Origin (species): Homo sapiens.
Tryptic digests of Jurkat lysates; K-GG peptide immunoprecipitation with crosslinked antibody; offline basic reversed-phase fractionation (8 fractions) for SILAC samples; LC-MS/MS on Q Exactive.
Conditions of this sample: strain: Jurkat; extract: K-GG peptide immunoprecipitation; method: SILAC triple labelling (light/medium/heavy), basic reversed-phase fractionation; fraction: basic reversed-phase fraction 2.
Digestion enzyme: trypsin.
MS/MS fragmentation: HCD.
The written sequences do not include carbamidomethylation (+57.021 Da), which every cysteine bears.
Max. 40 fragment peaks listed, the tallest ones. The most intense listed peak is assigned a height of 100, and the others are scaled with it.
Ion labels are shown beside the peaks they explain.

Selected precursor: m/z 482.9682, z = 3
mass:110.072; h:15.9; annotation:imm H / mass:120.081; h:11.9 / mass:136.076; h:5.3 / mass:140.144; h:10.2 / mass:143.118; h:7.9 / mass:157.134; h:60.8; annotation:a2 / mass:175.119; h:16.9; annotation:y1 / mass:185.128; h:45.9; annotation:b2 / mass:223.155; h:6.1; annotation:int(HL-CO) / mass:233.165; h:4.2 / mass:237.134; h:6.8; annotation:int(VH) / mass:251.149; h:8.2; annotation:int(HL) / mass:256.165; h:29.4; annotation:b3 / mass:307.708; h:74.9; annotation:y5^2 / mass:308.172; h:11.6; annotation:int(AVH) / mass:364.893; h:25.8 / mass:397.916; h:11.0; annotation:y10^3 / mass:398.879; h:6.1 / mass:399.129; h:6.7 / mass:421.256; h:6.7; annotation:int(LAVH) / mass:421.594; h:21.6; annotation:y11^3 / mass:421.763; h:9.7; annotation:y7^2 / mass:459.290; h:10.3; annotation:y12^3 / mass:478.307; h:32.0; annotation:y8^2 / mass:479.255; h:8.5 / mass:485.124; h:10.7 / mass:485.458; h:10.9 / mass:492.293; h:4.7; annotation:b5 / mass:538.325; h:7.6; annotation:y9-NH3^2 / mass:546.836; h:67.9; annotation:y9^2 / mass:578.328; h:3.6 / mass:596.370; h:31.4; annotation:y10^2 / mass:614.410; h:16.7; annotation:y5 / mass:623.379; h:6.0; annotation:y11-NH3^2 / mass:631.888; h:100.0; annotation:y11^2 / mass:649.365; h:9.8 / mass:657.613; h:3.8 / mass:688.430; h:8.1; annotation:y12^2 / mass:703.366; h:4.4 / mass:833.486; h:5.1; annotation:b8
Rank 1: ALAVHLLDLGLRR (0.99)
Modifications: none; Elemental formula: C65H115N21O16; Calculated monoisotopic mass: 1445.8831 Da; Bond coverage: 8 of 12; Organism: Homo sapiens; Order not shown by the fragments: L7-D8, L9-R12